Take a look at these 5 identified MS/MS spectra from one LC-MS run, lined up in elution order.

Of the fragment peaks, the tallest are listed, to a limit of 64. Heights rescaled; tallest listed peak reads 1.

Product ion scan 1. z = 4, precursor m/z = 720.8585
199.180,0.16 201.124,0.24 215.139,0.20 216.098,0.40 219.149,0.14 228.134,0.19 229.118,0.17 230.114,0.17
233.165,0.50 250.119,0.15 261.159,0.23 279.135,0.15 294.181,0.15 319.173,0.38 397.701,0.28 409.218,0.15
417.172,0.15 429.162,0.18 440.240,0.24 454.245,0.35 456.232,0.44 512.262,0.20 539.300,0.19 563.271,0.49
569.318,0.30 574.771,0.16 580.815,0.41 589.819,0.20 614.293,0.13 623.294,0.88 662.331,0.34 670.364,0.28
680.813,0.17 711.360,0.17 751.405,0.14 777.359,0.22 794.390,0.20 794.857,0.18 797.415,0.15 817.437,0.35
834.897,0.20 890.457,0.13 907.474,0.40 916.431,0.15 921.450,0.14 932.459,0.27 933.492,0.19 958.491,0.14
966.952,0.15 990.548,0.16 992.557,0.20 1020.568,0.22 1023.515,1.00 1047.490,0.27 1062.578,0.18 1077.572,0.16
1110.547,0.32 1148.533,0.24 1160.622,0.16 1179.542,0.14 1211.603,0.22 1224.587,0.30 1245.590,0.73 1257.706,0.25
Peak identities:
319.173 y3
456.232 y4
569.318 y5
670.364 y6
817.437 y7
409.218 y7(2+)
932.459 y8
1047.490 y9
1148.533 y10
574.771 y10(2+)
1245.590 y11
623.294 y11(2+)
680.813 y12(2+)
794.857 y14(2+)
261.159 b2
794.390 b7
397.701 b7(2+)
907.474 b8
454.245 b8(2+)
1020.568 b9
1077.572 b10
539.300 b10(2+)
589.819 b11(2+)
614.293 y11-18(2+)
1160.622 b11-18
580.815 b11-18(2+)
751.405 b14-18(2+)
233.165 a2
215.139 internal LT
228.134 internal LN
429.162 internal DPTD
Likeliest peptide: FLTHTHGLLGTLNNDPTDDFTLHSGR at M+1
Confidence: good
Chemical formula: C126H191N37O41 | Share of listed intensity explained: 54% | Observed mass: 2879.405 Da (M+1 peak) | Order not shown by the fragments: F1-L2, T3-G7, S24-R26

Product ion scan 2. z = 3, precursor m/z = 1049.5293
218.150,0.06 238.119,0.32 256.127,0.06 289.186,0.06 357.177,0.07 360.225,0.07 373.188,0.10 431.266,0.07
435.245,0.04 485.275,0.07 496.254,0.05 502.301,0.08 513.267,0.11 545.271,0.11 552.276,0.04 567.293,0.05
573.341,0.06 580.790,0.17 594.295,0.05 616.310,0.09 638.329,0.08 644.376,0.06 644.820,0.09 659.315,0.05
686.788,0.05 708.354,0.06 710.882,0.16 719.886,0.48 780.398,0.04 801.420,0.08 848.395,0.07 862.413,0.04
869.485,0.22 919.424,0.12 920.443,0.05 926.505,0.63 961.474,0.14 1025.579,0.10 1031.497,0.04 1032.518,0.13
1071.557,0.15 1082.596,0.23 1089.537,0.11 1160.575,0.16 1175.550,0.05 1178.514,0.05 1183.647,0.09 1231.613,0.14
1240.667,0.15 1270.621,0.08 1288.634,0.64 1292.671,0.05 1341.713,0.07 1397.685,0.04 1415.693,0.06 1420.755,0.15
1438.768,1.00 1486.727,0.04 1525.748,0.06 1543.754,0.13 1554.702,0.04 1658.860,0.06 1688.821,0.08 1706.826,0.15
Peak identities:
218.150 y2
289.186 y3
360.225 y4
431.266 y5
502.301 y6
573.341 y7
644.376 y8
869.485 y10
435.245 y10(2+)
926.505 y11
1025.579 y12
1082.596 y13
1183.647 y14
1240.667 y15
1341.713 y16
1438.768 y17
719.886 y17(2+)
801.420 y18(2+)
1658.860 y19
594.295 b5
862.413 b9
961.474 b10
1032.518 b11
1089.537 b12
1160.575 b13
1231.613 b14
1288.634 b15
485.275 y6-17
1420.755 y17-18
710.882 y17-18(2+)
1270.621 b15-18
357.177 internal PTGT
513.267 internal PTGTGV
Likeliest peptide: LPYGYGPGGVAGAAGKAGYPTGTGVGPQAAAAAAAK at M+1
Confidence: good
Chemical formula: C141H217N39O43 | Share of listed intensity explained: 69% | Observed mass: 3145.566 Da (M+1 peak) | Order not shown by the fragments: L1-Y5, G6-G9, K16-A17, P27-Q28, A35-K36

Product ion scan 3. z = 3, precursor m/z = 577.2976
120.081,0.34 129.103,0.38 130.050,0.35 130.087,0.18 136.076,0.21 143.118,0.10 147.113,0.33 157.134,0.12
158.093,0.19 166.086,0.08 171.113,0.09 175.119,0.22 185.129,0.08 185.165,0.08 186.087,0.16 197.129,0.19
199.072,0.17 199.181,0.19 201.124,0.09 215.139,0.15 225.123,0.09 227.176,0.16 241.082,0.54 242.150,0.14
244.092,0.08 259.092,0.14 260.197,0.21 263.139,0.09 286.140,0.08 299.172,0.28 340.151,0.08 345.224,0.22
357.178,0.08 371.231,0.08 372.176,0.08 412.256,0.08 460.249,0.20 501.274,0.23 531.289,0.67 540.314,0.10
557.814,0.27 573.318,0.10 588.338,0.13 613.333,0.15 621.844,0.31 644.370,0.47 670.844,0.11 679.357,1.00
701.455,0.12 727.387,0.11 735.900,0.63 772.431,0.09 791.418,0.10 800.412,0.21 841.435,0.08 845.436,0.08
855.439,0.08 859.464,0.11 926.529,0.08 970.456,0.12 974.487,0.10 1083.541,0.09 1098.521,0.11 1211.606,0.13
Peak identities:
147.113 y1
260.197 y2
588.338 y5
845.436 y7
501.274 y8(2+)
557.814 y9(2+)
621.844 y10(2+)
679.357 y11(2+)
735.900 y12(2+)
129.103 y1-18
130.087 y1-17
371.231 y3-17
613.333 y10-17(2+)
670.844 y11-17(2+)
727.387 y12-17(2+)
791.418 y13-18(2+)
357.178 internal LDQ
Likeliest peptide: [Carbamyl]-SELDQLRQEAEQLK
Confidence: firm
Chemical formula: C71H120N22O28 | Share of listed intensity explained: 36% | Observed mass: 1728.871 Da | Order not shown by the fragments: S1-E2, Q8-E9, A10-Q12

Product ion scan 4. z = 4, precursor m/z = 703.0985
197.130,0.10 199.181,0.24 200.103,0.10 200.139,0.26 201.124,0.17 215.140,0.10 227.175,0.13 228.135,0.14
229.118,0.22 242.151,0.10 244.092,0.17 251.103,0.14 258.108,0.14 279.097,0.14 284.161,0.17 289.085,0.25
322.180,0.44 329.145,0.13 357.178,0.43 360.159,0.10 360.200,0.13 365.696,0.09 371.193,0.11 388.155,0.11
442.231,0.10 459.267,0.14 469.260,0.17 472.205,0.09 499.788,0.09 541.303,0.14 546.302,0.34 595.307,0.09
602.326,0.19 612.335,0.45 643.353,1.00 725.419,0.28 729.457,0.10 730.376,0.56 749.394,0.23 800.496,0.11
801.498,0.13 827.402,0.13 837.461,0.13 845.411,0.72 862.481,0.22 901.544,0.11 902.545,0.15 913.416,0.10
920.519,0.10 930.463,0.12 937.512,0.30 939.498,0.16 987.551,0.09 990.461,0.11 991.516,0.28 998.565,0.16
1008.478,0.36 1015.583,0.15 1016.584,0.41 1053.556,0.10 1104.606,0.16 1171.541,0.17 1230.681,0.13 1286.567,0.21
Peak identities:
360.200 y3
459.267 y4
546.302 y5
643.353 y6
322.180 y6(2+)
365.696 y7(2+)
845.411 y8
1008.478 y9
1171.541 y10
1286.567 y11
229.118 b2
357.178 b3
541.303 b5
612.335 b6
725.419 b7
1053.556 b10
827.402 y8-18
990.461 y9-18
595.307 b6-17
201.124 a2
200.103 internal AQ
200.139 internal LN-28
228.135 internal LN
242.151 internal QI
244.092 internal NE
251.103 internal DY-28
258.108 internal EQ
279.097 internal DY
284.161 internal PSV
329.145 internal AQE
371.193 internal EQI
442.231 internal EQIA
472.205 internal NELD
Likeliest peptide: VEQIAAIAQELNELDYYDSPSVNAR at M+1
Confidence: good
Chemical formula: C122H190N32O44 | Share of listed intensity explained: 58% | Observed mass: 2808.365 Da (M+1 peak) | Order not shown by the fragments: V1-E2, I4-A5, A8-E10, L11-L14, N23-R25

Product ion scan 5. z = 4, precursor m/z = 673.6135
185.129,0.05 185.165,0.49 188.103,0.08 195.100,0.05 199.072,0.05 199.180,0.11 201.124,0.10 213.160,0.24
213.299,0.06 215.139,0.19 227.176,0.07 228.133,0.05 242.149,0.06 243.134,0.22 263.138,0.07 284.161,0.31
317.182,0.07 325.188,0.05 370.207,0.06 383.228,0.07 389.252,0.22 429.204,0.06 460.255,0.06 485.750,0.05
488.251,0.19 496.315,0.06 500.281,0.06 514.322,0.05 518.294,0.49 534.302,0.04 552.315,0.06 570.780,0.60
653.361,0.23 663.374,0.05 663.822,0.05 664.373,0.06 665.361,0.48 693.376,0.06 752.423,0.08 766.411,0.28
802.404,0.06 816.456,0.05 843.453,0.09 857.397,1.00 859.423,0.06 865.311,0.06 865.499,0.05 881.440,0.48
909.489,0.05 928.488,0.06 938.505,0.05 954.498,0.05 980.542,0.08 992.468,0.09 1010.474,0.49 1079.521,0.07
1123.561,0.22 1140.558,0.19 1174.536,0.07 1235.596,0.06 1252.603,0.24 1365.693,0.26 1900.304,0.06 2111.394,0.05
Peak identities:
389.252 y3
518.294 y4
665.361 y5
766.411 y6
881.440 y7
1010.474 y8
1123.561 y9
1252.603 y10
1365.693 y11
213.160 b2
514.322 b5
843.453 b8
500.281 y4-18
992.468 y8-18
1235.596 y10-17
859.423 y14-17(2+)
383.228 b4-18
496.315 b5-18
185.165 a2
199.180 internal II-28
201.124 internal IS
215.139 internal TI
227.176 internal II
228.133 internal NI
242.149 internal IQ
243.134 internal IE
370.207 internal IQQ
Likeliest peptide: VISTITNNIQQIIEIEDTFETLR at M+1
Confidence: good
Chemical formula: C118H196N30O41 | Share of listed intensity explained: 55% | Observed mass: 2690.425 Da (M+1 peak) | Order not shown by the fragments: V1-I2, S3-I5, T6-N8, I9-I12, T21-R23

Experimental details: The sample derives from Homo sapiens. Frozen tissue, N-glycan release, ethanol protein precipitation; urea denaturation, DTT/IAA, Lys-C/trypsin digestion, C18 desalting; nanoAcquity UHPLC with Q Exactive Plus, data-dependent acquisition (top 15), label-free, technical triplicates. The protease here was trypsin. MS2 fragmentation method: HCD.